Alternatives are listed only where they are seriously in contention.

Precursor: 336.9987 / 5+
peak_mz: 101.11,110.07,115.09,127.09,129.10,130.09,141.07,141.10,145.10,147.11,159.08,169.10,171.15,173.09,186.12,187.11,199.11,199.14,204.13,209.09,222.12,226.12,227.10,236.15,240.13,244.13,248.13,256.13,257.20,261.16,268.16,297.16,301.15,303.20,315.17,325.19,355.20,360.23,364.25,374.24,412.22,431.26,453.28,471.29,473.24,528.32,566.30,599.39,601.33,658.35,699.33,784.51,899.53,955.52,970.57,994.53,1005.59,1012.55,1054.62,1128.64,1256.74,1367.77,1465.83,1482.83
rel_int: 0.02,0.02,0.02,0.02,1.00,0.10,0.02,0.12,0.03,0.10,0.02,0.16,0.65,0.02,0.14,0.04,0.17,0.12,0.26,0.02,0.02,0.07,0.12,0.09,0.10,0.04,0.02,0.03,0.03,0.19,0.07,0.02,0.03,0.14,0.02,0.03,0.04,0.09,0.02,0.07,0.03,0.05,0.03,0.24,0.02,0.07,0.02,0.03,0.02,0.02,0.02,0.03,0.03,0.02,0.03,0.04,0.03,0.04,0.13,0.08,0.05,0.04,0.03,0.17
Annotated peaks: y1 +K (147.11); y2 +G (204.13); y3 +V (303.20); y4 +A (374.24); y5 +P (471.29); y5^2 (236.15); y6 +K (599.39); y7 +K(cam) (784.51); y8 +D (899.53); y9 +A (970.57); y11 +GT (1128.64); y12 +K (1256.74); y14 +PE (1482.83); b2 +VV (199.14); y1-18 (129.10); y1-17 (130.09); y2-18 (186.12); y2-17 (187.11); y13-18 (1367.77); b5-18^2 (268.16); a2 (171.15); internal GT-18 (141.07); internal PA-28 (141.10); internal TA-28 (145.10); internal GT (159.08); internal PA (169.10); internal TA (173.09); internal PE-28 (199.11); internal PE-18 (209.09); internal PE (227.10); internal EKG-18 (297.16); internal DK(cam) (301.15); internal EKG (315.17); internal PAVG (325.19); internal PEK (355.20); internal PEKG (412.22); internal TADK(cam) (473.24); immonium K (101.11)
Best hit: VVPEKGTADK(cam)KPAVGK
Confidence: 0.45
Other contenders: VVPEKGTAD(cam)KKPAVGK [0.30]
Too few site-determining ions to place the modification firmly.

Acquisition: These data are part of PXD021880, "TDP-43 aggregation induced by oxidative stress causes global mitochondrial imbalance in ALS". This sample is of Mus musculus origin. Proteolysis: trypsin. The instrument in this experiment was Q Exactive HF. Fragment m/z values are singly charged equivalents where a charge could be assigned, and as recorded otherwise.